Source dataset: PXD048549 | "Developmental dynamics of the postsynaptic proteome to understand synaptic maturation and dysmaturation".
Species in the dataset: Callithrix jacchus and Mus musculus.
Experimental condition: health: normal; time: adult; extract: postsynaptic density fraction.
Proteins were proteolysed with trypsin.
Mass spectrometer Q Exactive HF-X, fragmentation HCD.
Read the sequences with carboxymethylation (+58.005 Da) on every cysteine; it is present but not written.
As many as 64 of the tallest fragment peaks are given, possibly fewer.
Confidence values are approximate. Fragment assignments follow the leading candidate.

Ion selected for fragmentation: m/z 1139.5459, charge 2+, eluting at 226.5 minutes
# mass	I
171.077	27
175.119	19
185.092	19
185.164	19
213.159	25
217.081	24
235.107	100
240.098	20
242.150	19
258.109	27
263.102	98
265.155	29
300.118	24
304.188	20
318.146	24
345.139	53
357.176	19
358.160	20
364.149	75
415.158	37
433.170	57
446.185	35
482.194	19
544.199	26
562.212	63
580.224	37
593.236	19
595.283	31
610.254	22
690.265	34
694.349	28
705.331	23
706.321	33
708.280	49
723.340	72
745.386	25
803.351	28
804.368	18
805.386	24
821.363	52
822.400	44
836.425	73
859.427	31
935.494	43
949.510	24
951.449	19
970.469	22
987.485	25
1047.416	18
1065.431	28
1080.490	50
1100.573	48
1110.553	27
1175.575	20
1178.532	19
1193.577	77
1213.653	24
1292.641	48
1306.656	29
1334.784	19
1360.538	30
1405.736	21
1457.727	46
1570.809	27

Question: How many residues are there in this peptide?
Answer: 19 amino acid residues.

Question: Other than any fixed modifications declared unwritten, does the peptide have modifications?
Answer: No modifications to list.

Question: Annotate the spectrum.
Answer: y(2) +VF (265.155), y(6) (745.386), y(7) +N (859.427), y(8) +Q (987.485), y(9) +L (1100.573), y(10) +I (1213.653), y(12) +DE (1457.727), y(13) +I (1570.809), b(2) +DF (263.102), b(3) +T (364.149), b(5) +SE (580.224), b(6) +Q (708.280), b(7) +I (821.363), b(9) +DE (1065.431), y(8)-17 (970.469), b(4)-18 (433.170), b(5)-18 (562.212), b(6)-18 (690.265), b(7)-18 (803.351), b(9)-18 (1047.416), a(2) (235.107), IV-28 internal (185.164), IV internal (213.159), SE internal (217.081), EQ-18 internal (240.098), QI internal (242.150), EQ internal (258.109), SEQ internal (345.139), QID internal (357.176), IDE internal (358.160), TSEQ internal (446.185), NHTE internal (482.194)

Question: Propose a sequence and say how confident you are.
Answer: DFTSEQIDEILQNHTEIVF [almost certain, 99%]

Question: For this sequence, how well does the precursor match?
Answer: theoretical_mz=1139.5473; error=-1.3 ppm.

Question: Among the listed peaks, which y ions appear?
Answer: y2, y6, y7, y8, y9, y10, y12 and y13.